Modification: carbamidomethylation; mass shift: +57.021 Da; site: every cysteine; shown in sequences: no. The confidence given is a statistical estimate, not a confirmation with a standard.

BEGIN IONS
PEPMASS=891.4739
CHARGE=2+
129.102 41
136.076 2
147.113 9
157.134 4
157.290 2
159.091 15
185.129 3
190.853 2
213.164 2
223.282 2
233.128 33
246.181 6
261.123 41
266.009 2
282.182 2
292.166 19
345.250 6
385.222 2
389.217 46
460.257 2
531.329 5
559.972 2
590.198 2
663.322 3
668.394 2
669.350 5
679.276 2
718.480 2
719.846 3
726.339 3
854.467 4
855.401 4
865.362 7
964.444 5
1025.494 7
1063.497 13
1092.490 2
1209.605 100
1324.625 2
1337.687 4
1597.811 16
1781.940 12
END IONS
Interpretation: LAPYKPEEWHWVVK, 99%
Elemental formula: C88H124N20O20
Calculated monoisotopic mass: 1780.9301 Da
Precursor error: +1.8 ppm
Intensity explained: 87%
Backbone bonds with an ion: 10 of 13
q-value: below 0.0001
From protein: Radical SAM domain protein (NVIE_028400, A0A060HKS1)
Location: 412-425
Species: Nitrososphaera viennensis
Annotated peaks: 147.113 -> y1, 246.181 -> y2, 345.250 -> y3, 531.329 -> y4, 668.394 -> y5, 854.467 -> y6, 1209.605 -> y9, 1337.687 -> y10, 669.350 -> y10++, 1597.811 -> y12, 185.129 -> b2, 282.182 -> b3, 129.102 -> y1-H2O, 157.134 -> a2, 1781.940 -> prec, 233.128 -> int. PY-CO, 261.123 -> int. PY, 292.166 -> int. YK, 385.222 -> int. WVV, 389.217 -> int. PYK, 460.257 -> int. APYK, 865.362 -> int. PEEWHW, 136.076 -> Y immonium, 159.091 -> W immonium

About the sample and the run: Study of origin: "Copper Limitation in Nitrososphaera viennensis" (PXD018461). The sample under study is from Nitrososphaera viennensis EN76. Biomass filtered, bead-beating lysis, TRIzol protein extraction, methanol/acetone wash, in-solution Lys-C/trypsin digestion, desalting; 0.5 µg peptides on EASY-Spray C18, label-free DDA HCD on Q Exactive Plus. Recorded for this sample: strain: EN76; material: cells; treatment: copper limitation (TETA chelator); time: 13 days; extract: TRIzol protein extract. Proteolysis was carried out with trypsin. The mass spectrometer used for acquisition was Q Exactive Plus. Fragments with a clear isotope pattern were recalculated as singly charged ions.